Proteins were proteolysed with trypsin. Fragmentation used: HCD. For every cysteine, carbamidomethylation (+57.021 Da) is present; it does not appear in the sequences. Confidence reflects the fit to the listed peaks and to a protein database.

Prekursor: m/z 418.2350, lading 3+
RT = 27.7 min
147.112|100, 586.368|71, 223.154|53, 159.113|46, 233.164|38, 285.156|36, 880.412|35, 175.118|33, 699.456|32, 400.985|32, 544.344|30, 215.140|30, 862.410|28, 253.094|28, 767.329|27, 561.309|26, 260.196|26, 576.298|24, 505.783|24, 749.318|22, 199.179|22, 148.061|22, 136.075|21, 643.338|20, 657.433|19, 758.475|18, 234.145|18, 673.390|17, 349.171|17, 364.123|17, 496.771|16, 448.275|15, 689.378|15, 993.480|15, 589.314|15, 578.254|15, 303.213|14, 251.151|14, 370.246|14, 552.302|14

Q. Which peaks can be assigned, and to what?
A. 147.112 (y1), 215.140 (a2), 260.196 (y2), 285.156 (int. IGN), 448.275 (y8++), 505.783 (y9++), 544.344 (y5), 578.254 (b5-H2O), 657.433 (y6), 758.475 (y7), 862.410 (b8-H2O), 880.412 (b8)

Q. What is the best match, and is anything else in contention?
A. {"LEDHTIGNLIK": "near certain, 99%"}

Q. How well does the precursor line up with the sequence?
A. The calculated m/z comes out at 418.2347, for an error of +0.7 ppm.